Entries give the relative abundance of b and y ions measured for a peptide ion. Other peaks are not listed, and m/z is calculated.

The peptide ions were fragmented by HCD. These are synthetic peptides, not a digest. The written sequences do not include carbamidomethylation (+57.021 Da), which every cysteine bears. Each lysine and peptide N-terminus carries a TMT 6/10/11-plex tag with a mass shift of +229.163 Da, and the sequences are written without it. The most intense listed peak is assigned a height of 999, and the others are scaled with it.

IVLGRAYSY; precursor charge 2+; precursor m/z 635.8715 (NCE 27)
182.081 100 y1+
269.113 310 y2+
343.254 579 b1+
384.768 290 b5++
420.287 120 b6++
432.177 60 y3+
442.323 280 b2+
501.819 190 b7++
545.335 509 b8++
555.407 260 b3+
612.428 70 b4+
716.336 280 y6+
829.420 370 y7+
928.489 999 y8+
1002.630 50 b7+

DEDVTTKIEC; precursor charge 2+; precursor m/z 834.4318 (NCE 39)
179.048 50 y1+
308.091 10 y2+
345.197 420 b1+
474.240 180 b2+
589.267 999 b3+
624.348 190 b7++
680.890 50 b8++
688.335 200 b4+
745.411 80 b9++
778.433 70 y4+
789.383 120 b5+
879.481 50 y5+
890.430 60 b6+
980.528 50 y6+
1079.597 40 y7+
1194.624 10 y8+
1323.666 10 y9+

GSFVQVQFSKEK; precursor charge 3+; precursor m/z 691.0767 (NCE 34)
287.192 210 b1+
374.224 290 b2+
376.276 829 y1+
431.792 160 y3++
475.308 609 y4++
505.318 430 y2+
521.292 639 b3+
548.842 519 y5++
612.871 539 y6++
620.361 689 b4+
662.405 500 y7++
726.435 500 y8++
748.419 999 b5+
775.969 250 y9++
783.956 240 b10++
847.488 410 b6+
848.477 619 b11++
849.503 280 y10++
862.576 130 y3+
893.019 120 y11++
975.546 180 b7+
1096.677 250 y5+
1122.615 70 b8+
1224.735 170 y6+
1323.804 90 y7+

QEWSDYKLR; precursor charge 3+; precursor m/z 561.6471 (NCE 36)
175.119 558 y1+
288.203 39 y2+
323.234 26 y3++
358.229 169 b1+
404.766 999 y4++
462.279 39 y5++
487.271 324 b2+
505.795 39 y6++
598.835 195 y7++
663.356 130 y8++
673.351 91 b3+
698.369 337 b7++
754.911 246 b8++
760.383 52 b4+
808.524 52 y4+
875.410 571 b5+
923.551 26 y5+
1010.583 52 y6+
1196.662 39 y7+
1325.705 52 y8+